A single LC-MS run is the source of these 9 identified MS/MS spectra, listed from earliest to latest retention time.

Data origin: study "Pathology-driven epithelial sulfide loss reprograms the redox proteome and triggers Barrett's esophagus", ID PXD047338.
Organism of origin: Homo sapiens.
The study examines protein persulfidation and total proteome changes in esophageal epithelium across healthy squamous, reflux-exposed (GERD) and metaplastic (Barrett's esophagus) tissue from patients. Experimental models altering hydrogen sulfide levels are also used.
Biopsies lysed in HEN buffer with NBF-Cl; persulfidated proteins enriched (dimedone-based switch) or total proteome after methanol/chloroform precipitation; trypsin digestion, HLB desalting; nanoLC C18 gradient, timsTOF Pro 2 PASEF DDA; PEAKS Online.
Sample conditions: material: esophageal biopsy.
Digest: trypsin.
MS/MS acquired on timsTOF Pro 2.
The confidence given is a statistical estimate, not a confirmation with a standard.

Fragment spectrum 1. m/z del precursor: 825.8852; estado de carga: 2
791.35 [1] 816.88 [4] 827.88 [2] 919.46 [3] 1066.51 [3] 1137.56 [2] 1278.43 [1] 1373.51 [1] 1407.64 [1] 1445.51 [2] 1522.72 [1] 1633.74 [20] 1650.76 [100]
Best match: QEQQAFKEAADTER
Confidence: strong, 90%
Molecular formula: C68H107N21O27; Stretches of unproven order: E2-Q4, E8-R14
Peaks accounted for:
791.35 [1] [y7+] 816.88 [4] [prec-H2O++] 827.88 [2] [n/a] 919.46 [3] [y8+] 1066.51 [3] [y9+] 1137.56 [2] [y10+] 1278.43 [1] [n/a] 1373.51 [1] [n/a] 1407.64 [1] [n/a] 1445.51 [2] [n/a] 1522.72 [1] [y13+] 1633.74 [20] [n/a] 1650.76 [100] [n/a]

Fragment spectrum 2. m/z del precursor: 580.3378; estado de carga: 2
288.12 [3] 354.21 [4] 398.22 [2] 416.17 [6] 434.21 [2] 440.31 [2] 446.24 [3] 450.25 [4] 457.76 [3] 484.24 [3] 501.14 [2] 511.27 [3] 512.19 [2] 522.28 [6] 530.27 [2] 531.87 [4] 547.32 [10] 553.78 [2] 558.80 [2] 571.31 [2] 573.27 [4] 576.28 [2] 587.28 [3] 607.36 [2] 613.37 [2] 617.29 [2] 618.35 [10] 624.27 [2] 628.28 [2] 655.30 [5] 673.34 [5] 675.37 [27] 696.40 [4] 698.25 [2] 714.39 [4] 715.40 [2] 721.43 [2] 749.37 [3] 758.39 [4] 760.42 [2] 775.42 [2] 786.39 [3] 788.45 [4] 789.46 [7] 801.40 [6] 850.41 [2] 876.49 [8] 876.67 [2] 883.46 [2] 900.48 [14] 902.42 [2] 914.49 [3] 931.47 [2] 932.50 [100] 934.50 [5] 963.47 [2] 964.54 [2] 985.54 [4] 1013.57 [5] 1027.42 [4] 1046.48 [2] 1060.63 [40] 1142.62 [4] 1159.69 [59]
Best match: VKGSLGATGEIK
Confidence: very strong, 99%
Molecular formula: C50H90N14O17; Stretches of unproven order: V1-K2, G3-S4, T8-E10
Peaks accounted for:
288.12 [3] [n/a] 354.21 [4] [b4-H2O+] 398.22 [2] [n/a] 416.17 [6] [n/a] 434.21 [2] [n/a] 440.31 [2] [n/a] 446.24 [3] [n/a] 450.25 [4] [n/a] 457.76 [3] [n/a] 484.24 [3] [n/a] 501.14 [2] [n/a] 511.27 [3] [n/a] 512.19 [2] [n/a] 522.28 [6] [y11-NH3++] 530.27 [2] [y5-NH3+] 531.87 [4] [n/a] 547.32 [10] [y5+] 553.78 [2] [n/a] 558.80 [2] [n/a] 571.31 [2] [n/a] 573.27 [4] [n/a] 576.28 [2] [n/a] 587.28 [3] [n/a] 607.36 [2] [n/a] 613.37 [2] [b7+] 617.29 [2] [n/a] 618.35 [10] [y6+] 624.27 [2] [n/a] 628.28 [2] [n/a] 655.30 [5] [n/a] 673.34 [5] [n/a] 675.37 [27] [y7+] 696.40 [4] [b8-H2O+] 698.25 [2] [n/a] 714.39 [4] [n/a] 715.40 [2] [n/a] 721.43 [2] [n/a] 749.37 [3] [n/a] 758.39 [4] [n/a] 760.42 [2] [n/a] 775.42 [2] [n/a] 786.39 [3] [n/a] 788.45 [4] [y8+] 789.46 [7] [n/a] 801.40 [6] [n/a] 850.41 [2] [n/a] 876.49 [8] [n/a] 876.67 [2] [n/a] 883.46 [2] [b10-NH3+] 900.48 [14] [b10+] 902.42 [2] [n/a] 914.49 [3] [y10-H2O+] 931.47 [2] [n/a] 932.50 [100] [y10+] 934.50 [5] [n/a] 963.47 [2] [n/a] 964.54 [2] [n/a] 985.54 [4] [n/a] 1013.57 [5] [b11+] 1027.42 [4] [n/a] 1046.48 [2] [n/a] 1060.63 [40] [n/a] 1142.62 [4] [n/a] 1159.69 [59] [n/a]

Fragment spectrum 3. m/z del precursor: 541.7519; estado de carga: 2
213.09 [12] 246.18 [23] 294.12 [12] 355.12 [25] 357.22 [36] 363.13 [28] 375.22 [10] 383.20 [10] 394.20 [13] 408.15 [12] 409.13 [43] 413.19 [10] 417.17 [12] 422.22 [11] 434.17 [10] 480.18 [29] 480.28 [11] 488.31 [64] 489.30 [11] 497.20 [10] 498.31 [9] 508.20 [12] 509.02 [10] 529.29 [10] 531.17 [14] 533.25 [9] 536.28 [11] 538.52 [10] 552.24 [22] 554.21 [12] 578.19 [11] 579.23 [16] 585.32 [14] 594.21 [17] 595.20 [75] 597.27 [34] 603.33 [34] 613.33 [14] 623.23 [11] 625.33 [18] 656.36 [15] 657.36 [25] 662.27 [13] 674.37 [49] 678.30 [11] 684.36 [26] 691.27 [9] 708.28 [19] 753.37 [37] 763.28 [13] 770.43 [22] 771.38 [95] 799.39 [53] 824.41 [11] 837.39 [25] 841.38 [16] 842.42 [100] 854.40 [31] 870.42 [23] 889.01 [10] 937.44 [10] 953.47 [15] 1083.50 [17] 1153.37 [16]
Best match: DSYNDELVK
Confidence: strong, 90%
Molecular formula: C46H71N11O19; Stretches of unproven order: D1-N4, E6-L7, V8-K9
Peaks accounted for:
213.09 [12] [n/a] 246.18 [23] [y2+] 294.12 [12] [n/a] 355.12 [25] [n/a] 357.22 [36] [n/a] 363.13 [28] [n/a] 375.22 [10] [n/a] 383.20 [10] [n/a] 394.20 [13] [n/a] 408.15 [12] [n/a] 409.13 [43] [n/a] 413.19 [10] [n/a] 417.17 [12] [n/a] 422.22 [11] [n/a] 434.17 [10] [n/a] 480.18 [29] [n/a] 480.28 [11] [n/a] 488.31 [64] [y4+] 489.30 [11] [n/a] 497.20 [10] [n/a] 498.31 [9] [n/a] 508.20 [12] [n/a] 509.02 [10] [n/a] 529.29 [10] [n/a] 531.17 [14] [n/a] 533.25 [9] [prec-NH3++] 536.28 [11] [n/a] 538.52 [10] [n/a] 552.24 [22] [n/a] 554.21 [12] [n/a] 578.19 [11] [n/a] 579.23 [16] [n/a] 585.32 [14] [y5-H2O+] 594.21 [17] [n/a] 595.20 [75] [b5+] 597.27 [34] [n/a] 603.33 [34] [y5+] 613.33 [14] [n/a] 623.23 [11] [n/a] 625.33 [18] [n/a] 656.36 [15] [n/a] 657.36 [25] [n/a] 662.27 [13] [n/a] 674.37 [49] [n/a] 678.30 [11] [n/a] 684.36 [26] [n/a] 691.27 [9] [n/a] 708.28 [19] [n/a] 753.37 [37] [n/a] 763.28 [13] [n/a] 770.43 [22] [n/a] 771.38 [95] [n/a] 799.39 [53] [n/a] 824.41 [11] [n/a] 837.39 [25] [n/a] 841.38 [16] [n/a] 842.42 [100] [n/a] 854.40 [31] [n/a] 870.42 [23] [n/a] 889.01 [10] [n/a] 937.44 [10] [n/a] 953.47 [15] [n/a] 1083.50 [17] [n/a] 1153.37 [16] [n/a]

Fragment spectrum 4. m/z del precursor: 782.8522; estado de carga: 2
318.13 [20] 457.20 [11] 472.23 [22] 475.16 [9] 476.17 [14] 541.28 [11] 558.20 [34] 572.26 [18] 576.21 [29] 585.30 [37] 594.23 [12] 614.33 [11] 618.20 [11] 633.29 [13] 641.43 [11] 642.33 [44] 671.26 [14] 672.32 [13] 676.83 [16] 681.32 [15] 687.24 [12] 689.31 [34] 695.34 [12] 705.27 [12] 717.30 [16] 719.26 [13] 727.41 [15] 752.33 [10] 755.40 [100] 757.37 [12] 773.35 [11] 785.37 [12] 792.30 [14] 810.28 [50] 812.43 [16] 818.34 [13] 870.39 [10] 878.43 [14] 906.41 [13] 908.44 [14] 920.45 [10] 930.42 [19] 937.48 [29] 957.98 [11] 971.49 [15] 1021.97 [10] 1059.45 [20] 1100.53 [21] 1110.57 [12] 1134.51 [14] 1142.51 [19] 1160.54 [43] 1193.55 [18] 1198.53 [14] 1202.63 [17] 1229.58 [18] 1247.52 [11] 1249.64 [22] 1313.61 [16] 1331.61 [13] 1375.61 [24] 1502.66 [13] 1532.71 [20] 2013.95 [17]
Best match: GIPNM(ox)LLSEEETES
Confidence: strong, 90%
Molecular formula: C64H105N15O28S; Stretches of unproven order: G1-L6, S8-E9, T12-S14
Peaks accounted for:
318.13 [20] [y3-H2O+] 457.20 [11] [n/a] 472.23 [22] [n/a] 475.16 [9] [n/a] 476.17 [14] [n/a] 541.28 [11] [n/a] 558.20 [34] [n/a] 572.26 [18] [n/a] 576.21 [29] [y5-H2O+] 585.30 [37] [n/a] 594.23 [12] [y5+] 614.33 [11] [n/a] 618.20 [11] [n/a] 633.29 [13] [n/a] 641.43 [11] [n/a] 642.33 [44] [b6+] 671.26 [14] [n/a] 672.32 [13] [n/a] 676.83 [16] [n/a] 681.32 [15] [n/a] 687.24 [12] [n/a] 689.31 [34] [n/a] 695.34 [12] [n/a] 705.27 [12] [y6-H2O+] 717.30 [16] [n/a] 719.26 [13] [n/a] 727.41 [15] [a7+] 752.33 [10] [n/a] 755.40 [100] [b7+] 757.37 [12] [n/a] 773.35 [11] [n/a] 785.37 [12] [n/a] 792.30 [14] [y7-H2O+] 810.28 [50] [n/a] 812.43 [16] [n/a] 818.34 [13] [n/a] 870.39 [10] [n/a] 878.43 [14] [n/a] 906.41 [13] [n/a] 908.44 [14] [n/a] 920.45 [10] [n/a] 930.42 [19] [n/a] 937.48 [29] [n/a] 957.98 [11] [n/a] 971.49 [15] [b9+] 1021.97 [10] [n/a] 1059.45 [20] [n/a] 1100.53 [21] [b10+] 1110.57 [12] [n/a] 1134.51 [14] [n/a] 1142.51 [19] [n/a] 1160.54 [43] [n/a] 1193.55 [18] [n/a] 1198.53 [14] [n/a] 1202.63 [17] [n/a] 1229.58 [18] [b11+] 1247.52 [11] [n/a] 1249.64 [22] [n/a] 1313.61 [16] [b12-NH3+] 1331.61 [13] [n/a] 1375.61 [24] [n/a] 1502.66 [13] [n/a] 1532.71 [20] [n/a] 2013.95 [17] [n/a]

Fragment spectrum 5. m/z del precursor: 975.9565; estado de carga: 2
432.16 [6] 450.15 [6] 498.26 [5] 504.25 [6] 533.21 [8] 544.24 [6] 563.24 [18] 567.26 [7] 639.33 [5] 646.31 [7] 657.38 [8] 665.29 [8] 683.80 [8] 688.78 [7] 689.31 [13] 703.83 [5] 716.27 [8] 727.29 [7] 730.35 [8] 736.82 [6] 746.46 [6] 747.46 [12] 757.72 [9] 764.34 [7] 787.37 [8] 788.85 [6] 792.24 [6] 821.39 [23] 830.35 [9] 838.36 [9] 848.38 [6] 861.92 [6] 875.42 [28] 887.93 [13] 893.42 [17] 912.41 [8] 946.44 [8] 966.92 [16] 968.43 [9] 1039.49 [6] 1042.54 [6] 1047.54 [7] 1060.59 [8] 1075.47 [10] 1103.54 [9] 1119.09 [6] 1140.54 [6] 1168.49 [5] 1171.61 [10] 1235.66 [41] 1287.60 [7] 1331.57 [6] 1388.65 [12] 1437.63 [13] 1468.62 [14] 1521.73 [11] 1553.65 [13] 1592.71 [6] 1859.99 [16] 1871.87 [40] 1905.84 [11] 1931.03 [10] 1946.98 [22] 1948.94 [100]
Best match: SSQM(ox)ITFTFANGGVATM(ox)R
Confidence: strong, 90%
Molecular formula: C82H131N23O28S2; Stretches of unproven order: S1-I5, F9-A10, N11-R18
Peaks accounted for:
432.16 [6] [n/a] 450.15 [6] [n/a] 498.26 [5] [n/a] 504.25 [6] [n/a] 533.21 [8] [n/a] 544.24 [6] [n/a] 563.24 [18] [b5+] 567.26 [7] [n/a] 639.33 [5] [n/a] 646.31 [7] [n/a] 657.38 [8] [n/a] 665.29 [8] [n/a] 683.80 [8] [n/a] 688.78 [7] [n/a] 689.31 [13] [n/a] 703.83 [5] [n/a] 716.27 [8] [n/a] 727.29 [7] [n/a] 730.35 [8] [n/a] 736.82 [6] [n/a] 746.46 [6] [n/a] 747.46 [12] [n/a] 757.72 [9] [n/a] 764.34 [7] [n/a] 787.37 [8] [n/a] 788.85 [6] [n/a] 792.24 [6] [n/a] 821.39 [23] [y8+] 830.35 [9] [n/a] 838.36 [9] [n/a] 848.38 [6] [n/a] 861.92 [6] [n/a] 875.42 [28] [n/a] 887.93 [13] [n/a] 893.42 [17] [n/a] 912.41 [8] [b8+] 946.44 [8] [n/a] 966.92 [16] [n/a] 968.43 [9] [n/a] 1039.49 [6] [y10+] 1042.54 [6] [n/a] 1047.54 [7] [n/a] 1060.59 [8] [n/a] 1075.47 [10] [n/a] 1103.54 [9] [n/a] 1119.09 [6] [n/a] 1140.54 [6] [y11+] 1168.49 [5] [n/a] 1171.61 [10] [n/a] 1235.66 [41] [n/a] 1287.60 [7] [y12+] 1331.57 [6] [n/a] 1388.65 [12] [y13+] 1437.63 [13] [n/a] 1468.62 [14] [n/a] 1521.73 [11] [n/a] 1553.65 [13] [n/a] 1592.71 [6] [n/a] 1859.99 [16] [n/a] 1871.87 [40] [n/a] 1905.84 [11] [n/a] 1931.03 [10] [n/a] 1946.98 [22] [n/a] 1948.94 [100] [n/a]

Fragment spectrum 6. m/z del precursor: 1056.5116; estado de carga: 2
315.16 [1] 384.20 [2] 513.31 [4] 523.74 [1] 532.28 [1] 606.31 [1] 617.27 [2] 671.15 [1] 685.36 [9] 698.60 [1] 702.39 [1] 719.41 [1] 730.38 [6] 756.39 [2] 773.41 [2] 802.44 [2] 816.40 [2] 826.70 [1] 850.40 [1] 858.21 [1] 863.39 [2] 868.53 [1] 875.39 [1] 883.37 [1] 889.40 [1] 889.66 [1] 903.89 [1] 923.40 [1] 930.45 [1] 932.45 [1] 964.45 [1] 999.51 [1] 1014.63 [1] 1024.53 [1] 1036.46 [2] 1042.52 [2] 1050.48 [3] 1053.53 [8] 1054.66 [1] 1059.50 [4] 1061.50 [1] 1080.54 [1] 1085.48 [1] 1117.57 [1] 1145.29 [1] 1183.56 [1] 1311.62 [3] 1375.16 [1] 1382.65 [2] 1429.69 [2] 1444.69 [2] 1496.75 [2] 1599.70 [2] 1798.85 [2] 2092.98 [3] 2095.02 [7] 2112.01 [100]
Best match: LADLM(ox)GLAEEPEAAGDPQLR
Confidence: strong, 90%
Molecular formula: C89H146N24O33S; Stretches of unproven order: L1-A2, D3-L4, M5-L7, P11-A13, G15-D16, P17-R20
Peaks accounted for:
315.16 [1] [n/a] 384.20 [2] [n/a] 513.31 [4] [y4+] 523.74 [1] [n/a] 532.28 [1] [n/a] 606.31 [1] [n/a] 617.27 [2] [n/a] 671.15 [1] [n/a] 685.36 [9] [y6+] 698.60 [1] [n/a] 702.39 [1] [a7+] 719.41 [1] [n/a] 730.38 [6] [b7+] 756.39 [2] [y7+] 773.41 [2] [n/a] 802.44 [2] [n/a] 816.40 [2] [n/a] 826.70 [1] [n/a] 850.40 [1] [y16++] 858.21 [1] [n/a] 863.39 [2] [n/a] 868.53 [1] [n/a] 875.39 [1] [n/a] 883.37 [1] [n/a] 889.40 [1] [n/a] 889.66 [1] [n/a] 903.89 [1] [n/a] 923.40 [1] [n/a] 930.45 [1] [b9+] 932.45 [1] [y18-CH4SO++] 964.45 [1] [y18++] 999.51 [1] [n/a] 1014.63 [1] [n/a] 1024.53 [1] [n/a] 1036.46 [2] [n/a] 1042.52 [2] [n/a] 1050.48 [3] [n/a] 1053.53 [8] [y10+] 1054.66 [1] [n/a] 1059.50 [4] [b10+] 1061.50 [1] [n/a] 1080.54 [1] [n/a] 1085.48 [1] [n/a] 1117.57 [1] [n/a] 1145.29 [1] [n/a] 1183.56 [1] [n/a] 1311.62 [3] [y12+] 1375.16 [1] [n/a] 1382.65 [2] [y13+] 1429.69 [2] [n/a] 1444.69 [2] [n/a] 1496.75 [2] [n/a] 1599.70 [2] [b16+] 1798.85 [2] [n/a] 2092.98 [3] [n/a] 2095.02 [7] [n/a] 2112.01 [100] [prec+]

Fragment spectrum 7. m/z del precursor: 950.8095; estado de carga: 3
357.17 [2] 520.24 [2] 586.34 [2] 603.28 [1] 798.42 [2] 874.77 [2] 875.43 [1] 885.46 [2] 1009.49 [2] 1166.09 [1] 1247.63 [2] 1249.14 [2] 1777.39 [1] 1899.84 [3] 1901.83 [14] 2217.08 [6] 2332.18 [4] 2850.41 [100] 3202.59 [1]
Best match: DLQYITVSKEELSSGDSLSPDPWKR
Confidence: strong, 90%
Molecular formula: C125H196N32O44; Stretches of unproven order: D1-L2, I5-V7, S8-L18, P20-D21, P22-R25
Peaks accounted for:
357.17 [2] [b3+] 520.24 [2] [b4+] 586.34 [2] [y4+] 603.28 [1] [n/a] 798.42 [2] [y6+] 874.77 [2] [y23+++] 875.43 [1] [n/a] 885.46 [2] [y7+] 1009.49 [2] [y18++] 1166.09 [1] [y21++] 1247.63 [2] [y22++] 1249.14 [2] [n/a] 1777.39 [1] [n/a] 1899.84 [3] [n/a] 1901.83 [14] [n/a] 2217.08 [6] [n/a] 2332.18 [4] [n/a] 2850.41 [100] [prec+] 3202.59 [1] [n/a]

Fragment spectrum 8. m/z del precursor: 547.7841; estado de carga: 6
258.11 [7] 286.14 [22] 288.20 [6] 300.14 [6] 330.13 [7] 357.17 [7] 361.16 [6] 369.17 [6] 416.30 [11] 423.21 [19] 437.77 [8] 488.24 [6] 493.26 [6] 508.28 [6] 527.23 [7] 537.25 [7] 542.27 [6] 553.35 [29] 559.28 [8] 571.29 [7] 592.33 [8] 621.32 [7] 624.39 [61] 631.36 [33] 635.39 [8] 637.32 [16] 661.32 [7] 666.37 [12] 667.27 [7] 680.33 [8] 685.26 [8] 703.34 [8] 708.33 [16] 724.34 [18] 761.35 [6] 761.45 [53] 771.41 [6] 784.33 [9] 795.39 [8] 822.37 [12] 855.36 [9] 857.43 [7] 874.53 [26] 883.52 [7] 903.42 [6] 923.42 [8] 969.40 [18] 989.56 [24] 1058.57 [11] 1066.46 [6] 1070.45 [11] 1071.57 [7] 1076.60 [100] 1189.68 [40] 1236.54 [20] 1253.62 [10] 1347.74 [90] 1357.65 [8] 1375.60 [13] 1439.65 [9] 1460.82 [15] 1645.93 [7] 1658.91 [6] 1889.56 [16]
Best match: VADALTNAVAHVDDM(ox)PNALSALSDLHAHKLR
Confidence: strong, 90%
Molecular formula: C140H229N43O46S; Stretches of unproven order: V1-D3, L5-P16, N17-A18, S20-A21, L30-R31
Peaks accounted for:
258.11 [7] [n/a] 286.14 [22] [b3+] 288.20 [6] [y2+] 300.14 [6] [n/a] 330.13 [7] [internal VDD] 357.17 [7] [b4+] 361.16 [6] [n/a] 369.17 [6] [n/a] 416.30 [11] [y3+] 423.21 [19] [n/a] 437.77 [8] [y7++] 488.24 [6] [n/a] 493.26 [6] [n/a] 508.28 [6] [n/a] 527.23 [7] [n/a] 537.25 [7] [n/a] 542.27 [6] [n/a] 553.35 [29] [y4+] 559.28 [8] [n/a] 571.29 [7] [n/a] 592.33 [8] [n/a] 621.32 [7] [n/a] 624.39 [61] [y5+] 631.36 [33] [n/a] 635.39 [8] [n/a] 637.32 [16] [n/a] 661.32 [7] [n/a] 666.37 [12] [n/a] 667.27 [7] [n/a] 680.33 [8] [n/a] 685.26 [8] [n/a] 703.34 [8] [n/a] 708.33 [16] [n/a] 724.34 [18] [n/a] 761.35 [6] [b15-H2O++] 761.45 [53] [y6+] 771.41 [6] [n/a] 784.33 [9] [n/a] 795.39 [8] [n/a] 822.37 [12] [n/a] 855.36 [9] [n/a] 857.43 [7] [n/a] 874.53 [26] [y7+] 883.52 [7] [n/a] 903.42 [6] [n/a] 923.42 [8] [n/a] 969.40 [18] [n/a] 989.56 [24] [y8+] 1058.57 [11] [y9-H2O+] 1066.46 [6] [n/a] 1070.45 [11] [n/a] 1071.57 [7] [n/a] 1076.60 [100] [y9+] 1189.68 [40] [y10+] 1236.54 [20] [n/a] 1253.62 [10] [n/a] 1347.74 [90] [y12+] 1357.65 [8] [n/a] 1375.60 [13] [n/a] 1439.65 [9] [n/a] 1460.82 [15] [y13+] 1645.93 [7] [y15+] 1658.91 [6] [n/a] 1889.56 [16] [n/a]

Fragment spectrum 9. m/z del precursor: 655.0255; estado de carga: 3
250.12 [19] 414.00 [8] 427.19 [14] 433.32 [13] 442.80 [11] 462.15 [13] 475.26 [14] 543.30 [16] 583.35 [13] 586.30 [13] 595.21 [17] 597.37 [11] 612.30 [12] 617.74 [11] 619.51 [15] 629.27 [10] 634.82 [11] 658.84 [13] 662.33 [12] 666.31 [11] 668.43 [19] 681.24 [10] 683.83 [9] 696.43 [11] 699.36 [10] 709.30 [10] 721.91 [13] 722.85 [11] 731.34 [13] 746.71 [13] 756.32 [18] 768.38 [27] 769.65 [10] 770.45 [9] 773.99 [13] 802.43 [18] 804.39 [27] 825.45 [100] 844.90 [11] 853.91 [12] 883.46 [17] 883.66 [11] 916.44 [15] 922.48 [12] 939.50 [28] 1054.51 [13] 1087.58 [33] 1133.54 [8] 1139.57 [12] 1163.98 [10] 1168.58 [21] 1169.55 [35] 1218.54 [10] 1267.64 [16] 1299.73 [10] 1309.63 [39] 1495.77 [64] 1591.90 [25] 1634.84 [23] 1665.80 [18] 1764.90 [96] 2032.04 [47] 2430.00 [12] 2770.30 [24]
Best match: VVVGILDVNDNPPIFSHK
Confidence: strong, 90%
Molecular formula: C90H143N23O26; Stretches of unproven order: V3-I5, L6-D7, P12-K18
Peaks accounted for:
250.12 [19] [n/a] 414.00 [8] [n/a] 427.19 [14] [n/a] 433.32 [13] [n/a] 442.80 [11] [n/a] 462.15 [13] [n/a] 475.26 [14] [n/a] 543.30 [16] [n/a] 583.35 [13] [n/a] 586.30 [13] [n/a] 595.21 [17] [n/a] 597.37 [11] [n/a] 612.30 [12] [n/a] 617.74 [11] [n/a] 619.51 [15] [n/a] 629.27 [10] [n/a] 634.82 [11] [n/a] 658.84 [13] [n/a] 662.33 [12] [n/a] 666.31 [11] [n/a] 668.43 [19] [n/a] 681.24 [10] [n/a] 683.83 [9] [n/a] 696.43 [11] [b7+] 699.36 [10] [n/a] 709.30 [10] [n/a] 721.91 [13] [n/a] 722.85 [11] [n/a] 731.34 [13] [n/a] 746.71 [13] [n/a] 756.32 [18] [n/a] 768.38 [27] [n/a] 769.65 [10] [n/a] 770.45 [9] [n/a] 773.99 [13] [n/a] 802.43 [18] [n/a] 804.39 [27] [n/a] 825.45 [100] [y7+] 844.90 [11] [n/a] 853.91 [12] [n/a] 883.46 [17] [n/a] 883.66 [11] [n/a] 916.44 [15] [n/a] 922.48 [12] [y8-NH3+] 939.50 [28] [y8+] 1054.51 [13] [y9+] 1087.58 [33] [n/a] 1133.54 [8] [n/a] 1139.57 [12] [n/a] 1163.98 [10] [n/a] 1168.58 [21] [y10+] 1169.55 [35] [n/a] 1218.54 [10] [n/a] 1267.64 [16] [y11+] 1299.73 [10] [n/a] 1309.63 [39] [n/a] 1495.77 [64] [y13+] 1591.90 [25] [n/a] 1634.84 [23] [n/a] 1665.80 [18] [n/a] 1764.90 [96] [y16+] 2032.04 [47] [n/a] 2430.00 [12] [n/a] 2770.30 [24] [n/a]